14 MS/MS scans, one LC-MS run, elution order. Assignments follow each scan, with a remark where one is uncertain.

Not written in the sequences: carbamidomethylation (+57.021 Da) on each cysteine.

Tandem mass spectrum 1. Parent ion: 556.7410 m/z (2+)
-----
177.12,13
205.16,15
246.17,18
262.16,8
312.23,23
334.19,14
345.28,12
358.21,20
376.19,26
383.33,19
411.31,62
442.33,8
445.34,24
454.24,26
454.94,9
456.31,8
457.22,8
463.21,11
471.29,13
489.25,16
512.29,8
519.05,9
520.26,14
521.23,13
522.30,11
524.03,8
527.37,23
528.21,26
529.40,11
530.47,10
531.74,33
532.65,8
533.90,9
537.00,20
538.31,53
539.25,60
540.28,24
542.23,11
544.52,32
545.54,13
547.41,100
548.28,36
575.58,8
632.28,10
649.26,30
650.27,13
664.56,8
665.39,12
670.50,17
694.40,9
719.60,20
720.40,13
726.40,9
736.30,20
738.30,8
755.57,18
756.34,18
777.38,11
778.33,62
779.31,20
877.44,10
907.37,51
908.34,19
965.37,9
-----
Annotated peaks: y2 +DK at 262.16 | y3 +N at 376.19 | y4 +L at 489.25 | y5 +C at 649.26 | y6 +E at 778.33 | y7 +E at 907.37 | y7^2 at 454.24 | b2 +GF at 205.16 | b3 +E at 334.19 | b4 +E at 463.21 | b6 +CL at 736.30 | b8 +ND at 965.37 | y3-18 at 358.21 | y4-18 at 471.29 | y5-17 at 632.28 | a2 at 177.12 | precursor-18^2 at 547.41 | y5 iso1 at 650.27 | y6 iso1 at 779.31 | y7 iso1 at 908.34
First choice: GFEECLNDK with an M+1 precursor (99%)
PTMs: only the fixed ones; Calculated monoisotopic mass: 1110.4652 Da; Measured neutral mass: 1111.467 Da (M+1 peak)

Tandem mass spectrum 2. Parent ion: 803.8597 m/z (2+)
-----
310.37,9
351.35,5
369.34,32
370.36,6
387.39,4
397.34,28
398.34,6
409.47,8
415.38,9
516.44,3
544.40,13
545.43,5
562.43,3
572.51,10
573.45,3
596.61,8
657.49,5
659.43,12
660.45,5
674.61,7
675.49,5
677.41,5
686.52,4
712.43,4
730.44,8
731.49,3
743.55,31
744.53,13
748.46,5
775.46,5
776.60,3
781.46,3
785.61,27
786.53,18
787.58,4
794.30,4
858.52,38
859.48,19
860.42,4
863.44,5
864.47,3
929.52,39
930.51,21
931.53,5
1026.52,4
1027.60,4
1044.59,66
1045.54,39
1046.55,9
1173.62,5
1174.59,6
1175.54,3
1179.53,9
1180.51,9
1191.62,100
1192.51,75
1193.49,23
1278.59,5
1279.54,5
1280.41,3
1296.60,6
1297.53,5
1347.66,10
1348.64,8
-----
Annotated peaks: y2 +YK at 310.37 | y3 +V at 409.47 | y4 +Y at 572.51 | y5 +N at 686.52 | y6 +G at 743.55 | y7 +D at 858.52 | y8 +A at 929.52 | y9 +D at 1044.59 | y10 +F at 1191.62 | y10^2 at 596.61 | y12 +GV at 1347.66 | y12^2 at 674.61 | b4 at 415.38 | b5 +F at 562.43 | b6 +D at 677.41 | b7 +A at 748.46 | b8 +D at 863.44 | b12 at 1296.60 | y9-18 at 1026.52 | y10-18 at 1173.62 | y10-17 at 1174.59 | b4-18 at 397.34 | b5-18 at 544.40 | b6-18 at 659.43 | b7-18 at 730.44 | b11-18 at 1179.53 | b12-18 at 1278.59 | b12-17 at 1279.54 | a4 at 387.39 | b4-18 iso1 at 398.34 | b5-18 iso1 at 545.43 | y4 iso1 at 573.45 | b6-18 iso1 at 660.45 | b7-18 iso1 at 731.49 | y6 iso1 at 744.53 | y7 iso1 at 859.48 | b8 iso1 at 864.47 | y8 iso1 at 930.51 | y9 iso1 at 1045.54 | y10-17 iso1 at 1175.54 | b11-18 iso1 at 1180.51 | y10 iso1 at 1192.51 | b12-17 iso1 at 1280.41 | b12 iso1 at 1297.53 | y12 iso1 at 1348.64
First choice: EEGVFDADGNYVYK with an M+1 precursor (99%)
PTMs: none; Calculated monoisotopic mass: 1604.6995 Da; Measured neutral mass: 1605.705 Da (M+1 peak)

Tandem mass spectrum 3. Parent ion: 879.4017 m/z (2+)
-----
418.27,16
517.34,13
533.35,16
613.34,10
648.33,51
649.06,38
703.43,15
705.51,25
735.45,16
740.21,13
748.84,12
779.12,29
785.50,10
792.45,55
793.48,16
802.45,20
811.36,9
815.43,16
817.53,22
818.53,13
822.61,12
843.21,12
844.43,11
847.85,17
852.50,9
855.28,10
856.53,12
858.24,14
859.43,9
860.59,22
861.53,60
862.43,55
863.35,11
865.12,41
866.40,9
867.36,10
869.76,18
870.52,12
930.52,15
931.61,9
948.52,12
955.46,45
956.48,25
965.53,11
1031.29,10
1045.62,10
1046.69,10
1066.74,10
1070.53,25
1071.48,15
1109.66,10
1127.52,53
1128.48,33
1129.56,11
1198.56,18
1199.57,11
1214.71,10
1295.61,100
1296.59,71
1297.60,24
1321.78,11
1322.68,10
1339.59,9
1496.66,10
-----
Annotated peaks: y3 +NER at 418.27 | y4 +V at 517.34 | y5 +M at 648.33 | y6 +S at 735.45 | y7 +G at 792.45 | y8 +Y at 955.46 | y9 +D at 1070.53 | y10 +G at 1127.52 | y11 +A at 1198.56 | y12 +P at 1295.61 | y13^2 +N at 705.51 | y14 +S at 1496.66 | y14^2 at 748.84 | y15^2 +F at 822.61 | b8 at 802.45 | b9 +Y at 965.53 | b13 at 1339.59 | b6-17 at 613.34 | b9-17 at 948.52 | y7 iso1 at 793.48 | y8 iso1 at 956.48 | y9 iso1 at 1071.48 | y10 iso1 at 1128.48 | y11 iso1 at 1199.57 | y12 iso1 at 1296.59
First choice: LFSNPAGDYGSMVNER with an M+1 precursor (99%)
PTMs: none; Calculated monoisotopic mass: 1755.7886 Da; Measured neutral mass: 1756.789 Da (M+1 peak)

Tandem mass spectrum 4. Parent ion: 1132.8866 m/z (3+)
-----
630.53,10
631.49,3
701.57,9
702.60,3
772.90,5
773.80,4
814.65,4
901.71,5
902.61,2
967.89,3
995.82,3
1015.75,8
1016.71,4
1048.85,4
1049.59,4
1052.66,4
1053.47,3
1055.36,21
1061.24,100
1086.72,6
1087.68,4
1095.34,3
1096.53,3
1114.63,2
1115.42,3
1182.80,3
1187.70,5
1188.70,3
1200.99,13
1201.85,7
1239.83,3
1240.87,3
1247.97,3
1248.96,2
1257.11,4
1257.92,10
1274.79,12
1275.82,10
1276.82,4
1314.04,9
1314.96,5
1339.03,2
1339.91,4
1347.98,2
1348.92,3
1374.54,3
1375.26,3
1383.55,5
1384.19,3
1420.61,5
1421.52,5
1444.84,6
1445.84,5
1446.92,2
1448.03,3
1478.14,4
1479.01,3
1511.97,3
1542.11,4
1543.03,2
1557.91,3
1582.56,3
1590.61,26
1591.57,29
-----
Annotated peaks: y7 at 630.53 | y8 +A at 701.57 | y9 +L at 814.65 | y10 +S at 901.71 | y11 +N at 1015.75 | y12 +A at 1086.72 | y13 +T at 1187.70 | y14 +S at 1274.79 | y16 +GL at 1444.84 | y17 +L at 1557.91 | y24^2 at 1200.99 | y25^2 +I at 1257.92 | y26^2 +I at 1314.04 | y32^3 at 1061.24 | b10 at 995.82 | b29^2 at 1448.03 | b30^2 +Q at 1511.97 | y7 iso1 at 631.49 | y8 iso1 at 702.60 | y10 iso1 at 902.61 | y11 iso1 at 1016.71 | y12 iso1 at 1087.68 | y13 iso1 at 1188.70 | y14 iso1 at 1275.82 | y16 iso1 at 1445.84
First choice: NTPGADNVIISTHCQN(deam)DLGLSTANSLAGAQAGAR with an M+1 precursor (50%); alternatively NTPGADNVIISTHCQ(deam)NDLGLSTANSLAGAQAGAR with an M+1 precursor (15%); alternatively NTPGADNVIISTHCQNDLGLSTAN(deam)SLAGAQAGAR with an M+1 precursor (10%); alternatively NTPGADNVIISTHCQNDLGLSTANSLAGAQAGAR with an M+2 precursor (10%); alternatively anything else (15%)
Either deamidation, or the instrument picked a heavier isotope.
Measured neutral mass: 3395.638 Da (M+1 peak)

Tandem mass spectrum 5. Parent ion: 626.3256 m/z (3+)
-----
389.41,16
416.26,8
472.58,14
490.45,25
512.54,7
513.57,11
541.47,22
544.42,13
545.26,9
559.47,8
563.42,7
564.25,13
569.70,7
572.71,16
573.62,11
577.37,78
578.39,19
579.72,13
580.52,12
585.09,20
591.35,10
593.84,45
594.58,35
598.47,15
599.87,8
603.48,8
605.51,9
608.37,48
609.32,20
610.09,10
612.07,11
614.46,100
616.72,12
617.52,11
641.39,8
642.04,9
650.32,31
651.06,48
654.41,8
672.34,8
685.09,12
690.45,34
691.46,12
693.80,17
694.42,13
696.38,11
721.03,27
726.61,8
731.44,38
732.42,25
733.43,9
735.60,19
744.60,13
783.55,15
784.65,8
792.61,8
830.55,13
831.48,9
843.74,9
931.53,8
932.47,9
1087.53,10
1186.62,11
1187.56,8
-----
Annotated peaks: y3 +VDR at 389.41 | y4 +T at 490.45 | y5 +S at 577.37 | y6 +L at 690.45 | y15^3 at 564.25 | b9 at 1087.53 | b9^2 at 544.42 | b10 +V at 1186.62 | b10^2 at 593.84 | b11^2 +L at 650.32 | b13^2 +ST at 744.60 | y5-18 at 559.47 | y6-18 at 672.34 | b10-18^2 at 585.09 | b11-18^2 at 641.39 | b12-18^2 at 685.09 | b13-18^2 at 735.60 | y5 iso1 at 578.39 | y6 iso1 at 691.46 | b10 iso1 at 1187.56
First choice: WLVHETTYGVLSTVDR with an M+1 precursor (80%); alternatively anything else (20%)
Measured neutral mass: 1875.955 Da (M+1 peak)

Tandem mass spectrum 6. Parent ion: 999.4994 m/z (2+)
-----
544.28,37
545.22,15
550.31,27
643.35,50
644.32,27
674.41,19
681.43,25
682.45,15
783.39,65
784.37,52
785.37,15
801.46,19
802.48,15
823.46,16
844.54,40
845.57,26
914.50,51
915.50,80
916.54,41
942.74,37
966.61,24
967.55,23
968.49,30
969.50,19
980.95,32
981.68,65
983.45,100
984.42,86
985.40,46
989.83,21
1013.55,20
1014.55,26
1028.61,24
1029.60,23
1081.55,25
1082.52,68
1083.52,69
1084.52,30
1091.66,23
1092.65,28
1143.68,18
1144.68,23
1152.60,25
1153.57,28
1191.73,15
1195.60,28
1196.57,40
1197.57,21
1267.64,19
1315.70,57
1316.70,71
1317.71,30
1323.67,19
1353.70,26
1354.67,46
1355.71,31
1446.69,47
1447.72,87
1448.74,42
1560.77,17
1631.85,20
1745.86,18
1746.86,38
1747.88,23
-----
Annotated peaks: y5 at 674.41 | y7 +GL at 844.54 | y8 +A at 915.50 | y9 +I at 1028.61 | y10 +D at 1143.68 | y12 +GD at 1315.70 | y13 +M at 1446.69 | y16 +DAI at 1745.86 | b5 at 550.31 | b6 +M at 681.43 | b9 +GDD at 968.49 | b10 +I at 1081.55 | b11 +A at 1152.60 | precursor-18^2 at 989.83 | b6 iso1 at 682.45 | y7 iso1 at 845.57 | y8 iso1 at 916.54 | b9 iso1 at 969.50
First choice: IHDAIMGDDIAGLQEELR with an M+2 precursor (90%)
PTMs: none; Calculated monoisotopic mass: 1994.9731 Da; Measured neutral mass: 1996.984 Da (M+2 peak)

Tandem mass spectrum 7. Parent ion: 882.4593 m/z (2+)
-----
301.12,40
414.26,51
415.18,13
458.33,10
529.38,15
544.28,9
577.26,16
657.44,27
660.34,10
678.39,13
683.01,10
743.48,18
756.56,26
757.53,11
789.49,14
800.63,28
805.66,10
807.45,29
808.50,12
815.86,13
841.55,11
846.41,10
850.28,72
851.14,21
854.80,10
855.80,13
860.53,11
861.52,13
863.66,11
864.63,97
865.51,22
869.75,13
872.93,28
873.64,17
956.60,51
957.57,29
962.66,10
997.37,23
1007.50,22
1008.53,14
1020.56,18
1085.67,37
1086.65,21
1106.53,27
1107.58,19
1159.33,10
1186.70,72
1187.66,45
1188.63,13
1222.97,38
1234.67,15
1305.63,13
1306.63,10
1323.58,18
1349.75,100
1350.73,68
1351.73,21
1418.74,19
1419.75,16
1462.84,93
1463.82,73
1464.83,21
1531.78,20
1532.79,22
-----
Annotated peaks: y4 at 458.33 | y5 +A at 529.38 | y6 +Q at 657.44 | y7 +V at 756.56 | y9 +AE at 956.60 | y10 +E at 1085.67 | y11 +T at 1186.70 | y12 +Y at 1349.75 | y13 +L at 1462.84 | y14^2 +H at 800.63 | b2 +YH at 301.12 | b3 +L at 414.26 | b4 +Y at 577.26 | b5 +T at 678.39 | b6 +E at 807.45 | b8 +AE at 1007.50 | b9 +V at 1106.53 | b10 +Q at 1234.67 | b11 +A at 1305.63 | b12 +L at 1418.74 | b13 +I at 1531.78 | b5-18 at 660.34 | b6-18 at 789.49 | b7-18 at 860.53 | precursor-18^2 at 872.93 | b3 iso1 at 415.18 | y7 iso1 at 757.53 | b6 iso1 at 808.50 | y9 iso1 at 957.57 | b8 iso1 at 1008.53 | y10 iso1 at 1086.65 | b9 iso1 at 1107.58 | y11 iso1 at 1187.66 | b11 iso1 at 1306.63 | y12 iso1 at 1350.73 | b12 iso1 at 1419.75 | y13 iso1 at 1463.82 | b13 iso1 at 1532.79
First choice: YHLYTEAEVQALIGR with an M+1 precursor (99%)
PTMs: none; Calculated monoisotopic mass: 1761.9050 Da; Measured neutral mass: 1762.904 Da (M+1 peak)

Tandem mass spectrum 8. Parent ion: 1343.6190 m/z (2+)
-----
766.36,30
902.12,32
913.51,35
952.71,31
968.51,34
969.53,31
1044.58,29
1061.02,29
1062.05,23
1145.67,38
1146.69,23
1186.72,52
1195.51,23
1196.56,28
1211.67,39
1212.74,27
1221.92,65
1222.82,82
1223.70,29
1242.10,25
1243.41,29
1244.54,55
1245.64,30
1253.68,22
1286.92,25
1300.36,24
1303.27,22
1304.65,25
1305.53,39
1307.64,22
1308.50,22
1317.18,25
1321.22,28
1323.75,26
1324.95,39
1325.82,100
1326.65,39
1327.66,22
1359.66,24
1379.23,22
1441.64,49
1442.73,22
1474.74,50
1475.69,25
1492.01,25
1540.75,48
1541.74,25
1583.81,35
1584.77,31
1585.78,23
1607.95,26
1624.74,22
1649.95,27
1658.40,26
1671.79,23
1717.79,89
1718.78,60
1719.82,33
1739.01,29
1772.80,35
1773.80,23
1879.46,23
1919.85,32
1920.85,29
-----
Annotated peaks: y8 at 766.36 | y9 +F at 913.51 | y10 +M at 1044.58 | y11 +T at 1145.67 | y12 +V at 1244.54 | y13 +D at 1359.66 | y14 +D at 1474.74 | y17 +GAD at 1717.79 | y23^2 at 1186.72 | b9 at 968.51 | b12 +GAD at 1211.67 | b14 +DD at 1441.64 | b15 +V at 1540.75 | b17 +TM at 1772.80 | b18 +F at 1919.85 | b16-17 at 1624.74 | y11 iso1 at 1146.69 | b12 iso1 at 1212.74 | y12 iso1 at 1245.64 | b14 iso1 at 1442.73 | y14 iso1 at 1475.69 | b15 iso1 at 1541.74 | y17 iso1 at 1718.78 | b17 iso1 at 1773.80 | b18 iso1 at 1920.85
First choice: LSLHSGCNVGADDDVTMFFGLSGTGK with an M+1 precursor (90%)
PTMs: only the fixed ones; Calculated monoisotopic mass: 2684.2211 Da; Measured neutral mass: 2685.223 Da (M+1 peak)

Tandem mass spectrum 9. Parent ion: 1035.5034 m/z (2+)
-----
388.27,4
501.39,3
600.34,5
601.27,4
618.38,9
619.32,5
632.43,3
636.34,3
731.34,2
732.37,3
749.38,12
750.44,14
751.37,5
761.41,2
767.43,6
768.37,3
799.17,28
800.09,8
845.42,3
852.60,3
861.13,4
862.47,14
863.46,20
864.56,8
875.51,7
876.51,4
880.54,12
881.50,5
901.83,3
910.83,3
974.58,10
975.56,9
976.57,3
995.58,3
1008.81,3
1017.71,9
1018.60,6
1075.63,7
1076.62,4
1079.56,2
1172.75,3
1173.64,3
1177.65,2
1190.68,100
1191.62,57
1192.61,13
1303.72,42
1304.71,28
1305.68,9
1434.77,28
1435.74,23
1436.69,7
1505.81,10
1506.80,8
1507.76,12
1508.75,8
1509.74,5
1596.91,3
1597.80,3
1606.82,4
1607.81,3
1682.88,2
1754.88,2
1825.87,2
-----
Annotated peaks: y4 at 388.27 | y5 +L at 501.39 | y6 +M at 632.43 | y7 +E at 761.41 | y8 +N at 875.51 | y9 +V at 974.58 | y10 +T at 1075.63 | y11 +N(deam) at 1190.68 | y12 +I at 1303.72 | y13 +M at 1434.77 | y14 +A at 1505.81 | y15 +T at 1606.82 | y16^2 +N at 861.13 | b6 at 636.34 | b7 +M at 767.43 | b8 +I at 880.54 | b9 +N(deam) at 995.58 | b15 at 1682.88 | y11-18 at 1172.75 | b6-18 at 618.38 | b7-18 at 749.38 | b7-17 at 750.44 | b8-18 at 862.47 | b8-17 at 863.46 | b10-17 at 1079.56 | b11-18 at 1177.65 | b7-17 iso1 at 751.37 | b7 iso1 at 768.37 | b8-17 iso1 at 864.56 | y8 iso1 at 876.51 | b8 iso1 at 881.50 | y10 iso1 at 1076.62 | y11 iso1 at 1191.62 | y12 iso1 at 1304.71 | y13 iso1 at 1435.74 | y14 iso1 at 1506.80 | y15 iso1 at 1607.81
First choice: SYVNTAMIN(deam)TVNEMLAAAR (85%); alternatively SYVNTAMINTVN(deam)EMLAAAR (10%)
Positional isomers that this scan does not fully resolve.
PTMs: deamidation on N9; Calculated monoisotopic mass: 2068.9922 Da; Error: +0.0 ppm; Measured neutral mass: 2068.992 Da

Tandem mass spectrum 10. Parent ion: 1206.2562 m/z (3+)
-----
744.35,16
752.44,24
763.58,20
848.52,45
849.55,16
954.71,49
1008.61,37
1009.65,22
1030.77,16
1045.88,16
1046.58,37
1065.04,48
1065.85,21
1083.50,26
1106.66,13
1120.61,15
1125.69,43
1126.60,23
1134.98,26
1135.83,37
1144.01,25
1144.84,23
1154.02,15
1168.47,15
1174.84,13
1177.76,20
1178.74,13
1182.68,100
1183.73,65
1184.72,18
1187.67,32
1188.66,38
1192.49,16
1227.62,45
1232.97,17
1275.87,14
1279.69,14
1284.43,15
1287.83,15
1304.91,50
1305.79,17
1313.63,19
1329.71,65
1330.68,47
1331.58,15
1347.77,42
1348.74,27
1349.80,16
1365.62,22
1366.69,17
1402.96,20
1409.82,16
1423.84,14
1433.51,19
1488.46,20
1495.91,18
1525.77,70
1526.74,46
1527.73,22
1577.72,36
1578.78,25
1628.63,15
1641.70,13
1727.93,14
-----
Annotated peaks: y5 at 752.44 | y8 +PYI at 1125.69 | y9 +G at 1182.68 | y10 +F at 1329.71 | y12 +PV at 1525.77 | y12^2 at 763.58 | y14 +SD at 1727.93 | y22^2 at 1304.91 | y24^2 +PV at 1402.96 | b10 at 1008.61 | b13 +PEL at 1347.77 | b22^2 at 1144.01 | b30^2 at 1628.63 | b27-18^2 at 1423.84 | b28-18^2 at 1488.46 | b10 iso1 at 1009.65 | y8 iso1 at 1126.60 | y9 iso1 at 1183.73 | y10 iso1 at 1330.68 | b13 iso1 at 1348.74 | y12 iso1 at 1526.74
First choice: VQAAQEGKPVPELPEDAESDPVFGPYIEFDWR with an M+1 precursor (90%)
PTMs: none; Calculated monoisotopic mass: 3614.7205 Da; Measured neutral mass: 3615.747 Da (M+1 peak)

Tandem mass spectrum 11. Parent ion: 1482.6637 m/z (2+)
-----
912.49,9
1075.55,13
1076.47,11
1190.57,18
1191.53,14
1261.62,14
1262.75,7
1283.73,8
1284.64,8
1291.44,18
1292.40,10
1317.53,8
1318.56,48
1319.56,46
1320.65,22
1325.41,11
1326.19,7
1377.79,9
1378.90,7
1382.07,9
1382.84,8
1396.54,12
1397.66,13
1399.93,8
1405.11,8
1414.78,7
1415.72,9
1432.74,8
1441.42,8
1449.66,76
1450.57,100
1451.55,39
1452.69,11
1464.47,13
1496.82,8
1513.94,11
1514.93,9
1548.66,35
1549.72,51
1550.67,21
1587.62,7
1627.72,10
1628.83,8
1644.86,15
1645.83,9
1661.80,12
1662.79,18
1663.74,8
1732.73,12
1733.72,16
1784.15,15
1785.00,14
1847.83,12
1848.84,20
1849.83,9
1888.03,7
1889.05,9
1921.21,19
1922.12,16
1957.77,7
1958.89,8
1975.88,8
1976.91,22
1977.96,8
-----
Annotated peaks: y7 at 912.49 | y8 +Y at 1075.55 | y9 +D at 1190.57 | y10 +A at 1261.62 | y11 +G at 1318.56 | y12 +M at 1449.66 | y13 +V at 1548.66 | y14 +L at 1661.80 | y15 +A at 1732.73 | y16 +D at 1847.83 | y17 +Q at 1975.88 | y23^2 at 1325.41 | b13 at 1414.78 | b14 +V at 1513.94 | b15 +M at 1644.86 | b18 +GAD at 1888.03 | y17-18 at 1957.77 | b12-18 at 1283.73 | b13-17 at 1397.66 | b14-17 at 1496.82 | y9 iso1 at 1191.53 | y10 iso1 at 1262.75 | y11 iso1 at 1319.56 | b14 iso1 at 1514.93 | b15 iso1 at 1645.83 | b18 iso1 at 1889.05
First choice: SIIGQNCTIQDALVMGADYYESDDQR with an M+2 precursor (55%); alternatively SIIGQN(deam)CTIQDALVMGADYYESDDQR with an M+1 precursor (30%); alternatively SIIGQ(deam)NCTIQDALVMGADYYESDDQR with an M+1 precursor (5%)
Either deamidation, or the instrument picked a heavier isotope.
Measured neutral mass: 2963.313 Da (M+2 peak)

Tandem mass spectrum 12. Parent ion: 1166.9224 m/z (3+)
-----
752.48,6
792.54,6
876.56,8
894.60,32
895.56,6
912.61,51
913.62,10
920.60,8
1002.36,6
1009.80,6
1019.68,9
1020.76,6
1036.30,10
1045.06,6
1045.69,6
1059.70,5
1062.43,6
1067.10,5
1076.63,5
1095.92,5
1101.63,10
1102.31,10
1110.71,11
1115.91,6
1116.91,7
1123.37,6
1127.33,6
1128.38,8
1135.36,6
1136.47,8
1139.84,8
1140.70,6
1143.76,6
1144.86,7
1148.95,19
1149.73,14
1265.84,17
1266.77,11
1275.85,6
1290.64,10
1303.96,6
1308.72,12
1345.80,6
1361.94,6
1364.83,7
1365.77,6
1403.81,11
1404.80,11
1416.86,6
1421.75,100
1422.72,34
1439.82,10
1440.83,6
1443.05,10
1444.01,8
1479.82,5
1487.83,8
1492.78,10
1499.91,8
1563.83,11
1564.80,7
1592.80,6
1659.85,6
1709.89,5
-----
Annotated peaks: y8 at 792.54 | y9 +Q at 920.60 | y10 +V at 1019.68 | y12 +VF at 1265.84 | y13 +V at 1364.83 | y14 +D at 1479.82 | y16 +TE at 1709.89 | y24^2 at 1303.96 | y26^2 +YD at 1443.05 | y28^2 +EI at 1563.83 | b15 at 1659.85 | b16^2 +K at 894.60 | b19^2 +TED at 1067.10 | b25^2 at 1403.81 | y10 iso1 at 1020.76 | y12 iso1 at 1266.77 | y13 iso1 at 1365.77
First choice: ALEGEIYDTFKSYAAKTEDVVFVQTTSADVAK with an M+2 precursor (90%)
PTMs: none; Calculated monoisotopic mass: 3495.7297 Da; Measured neutral mass: 3497.745 Da (M+2 peak)

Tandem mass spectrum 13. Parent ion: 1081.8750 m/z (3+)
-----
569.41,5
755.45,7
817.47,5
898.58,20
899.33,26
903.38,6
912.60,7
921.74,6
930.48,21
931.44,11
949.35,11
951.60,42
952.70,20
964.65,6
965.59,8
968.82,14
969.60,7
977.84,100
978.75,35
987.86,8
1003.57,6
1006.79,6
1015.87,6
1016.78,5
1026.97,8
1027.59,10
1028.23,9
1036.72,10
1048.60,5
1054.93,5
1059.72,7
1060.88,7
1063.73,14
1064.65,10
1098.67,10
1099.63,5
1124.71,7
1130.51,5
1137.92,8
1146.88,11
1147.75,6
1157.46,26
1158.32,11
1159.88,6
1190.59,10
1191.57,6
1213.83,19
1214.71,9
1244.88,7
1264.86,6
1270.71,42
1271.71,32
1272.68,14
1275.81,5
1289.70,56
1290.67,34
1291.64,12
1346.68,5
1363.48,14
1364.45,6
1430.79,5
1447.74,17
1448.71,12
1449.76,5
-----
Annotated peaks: y5 at 569.41 | y7 +SV at 755.45 | y9 +PV at 951.60 | y10 +F at 1098.67 | y12 +GD at 1270.71 | y17^2 at 898.58 | y18^2 +T at 949.35 | y19^2 +G at 977.84 | y20^2 +V at 1026.97 | y22^2 +M(ox)L at 1157.46 | y23^2 +L at 1213.83 | y26^2 +PTT at 1363.48 | b8 at 817.47 | b9 +L at 930.48 | b11 +M(ox)L at 1190.59 | b12 +V at 1289.70 | b13 +G at 1346.68 | b14 +T at 1447.74 | b22^2 at 1146.88 | b24^2 +PV at 1244.88 | b9 iso1 at 931.44 | y9 iso1 at 952.70 | y10 iso1 at 1099.63 | b11 iso1 at 1191.57 | y12 iso1 at 1271.71 | b12 iso1 at 1290.67 | b14 iso1 at 1448.71
First choice: ISDSDPTTLM(ox)LVGTPVDTLGDFPVSVTYSAK with an M+1 precursor (90%)
PTMs: oxidation on M10; Calculated monoisotopic mass: 3241.5952 Da; Measured neutral mass: 3242.603 Da (M+1 peak)

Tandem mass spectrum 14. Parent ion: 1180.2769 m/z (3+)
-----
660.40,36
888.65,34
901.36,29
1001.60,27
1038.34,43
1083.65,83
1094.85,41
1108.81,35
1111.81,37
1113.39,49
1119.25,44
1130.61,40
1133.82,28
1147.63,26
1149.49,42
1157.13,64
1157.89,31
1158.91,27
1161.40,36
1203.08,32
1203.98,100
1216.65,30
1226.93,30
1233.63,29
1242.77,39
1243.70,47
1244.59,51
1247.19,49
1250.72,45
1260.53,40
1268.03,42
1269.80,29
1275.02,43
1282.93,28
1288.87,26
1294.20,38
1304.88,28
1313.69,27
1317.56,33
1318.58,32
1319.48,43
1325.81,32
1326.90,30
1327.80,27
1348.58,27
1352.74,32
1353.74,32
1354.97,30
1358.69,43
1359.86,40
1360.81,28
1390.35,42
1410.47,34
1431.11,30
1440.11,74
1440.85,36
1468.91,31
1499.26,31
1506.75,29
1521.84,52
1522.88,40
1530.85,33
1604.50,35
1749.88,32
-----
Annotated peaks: y6 at 660.40 | y8 +EV at 888.65 | y9 +I at 1001.60 | y11 +NQ at 1243.70 | y12 +D at 1358.69 | y13 +Y at 1521.84 | y15 +EV at 1749.88 | b24^2 at 1325.81 | b25^2 +E at 1390.35 | b26^2 +V at 1440.11 | b29^2 +SLE at 1604.50 | b26-18^2 or b26-17^2 at 1431.11 | y12 iso1 at 1359.86 | y13 iso1 at 1522.88
First choice: VAHANPMPVMEAVVTQIEVYDNQIEVSLEALK with an M+1 precursor (70%); alternatively VAHAN(deam)PMPVMEAVVTQIEVYDNQIEVSLEALK (20%)
Either deamidation, or the instrument picked a heavier isotope.
Measured neutral mass: 3537.809 Da (M+1 peak)

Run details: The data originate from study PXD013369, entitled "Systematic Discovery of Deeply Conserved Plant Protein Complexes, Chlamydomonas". Sample organism: Chlamydomonas reinhardtii. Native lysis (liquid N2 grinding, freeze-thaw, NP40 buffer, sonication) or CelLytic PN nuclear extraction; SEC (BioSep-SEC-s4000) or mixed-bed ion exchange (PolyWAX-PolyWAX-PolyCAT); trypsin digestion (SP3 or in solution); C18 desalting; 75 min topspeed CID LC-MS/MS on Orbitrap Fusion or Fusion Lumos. Sample details: run type: fraction series; material: whole cells; fraction: 50. The digestion used trypsin. Ion dissociation was performed by CID. Fragment masses are of low resolution, good to about 0.5 m/z.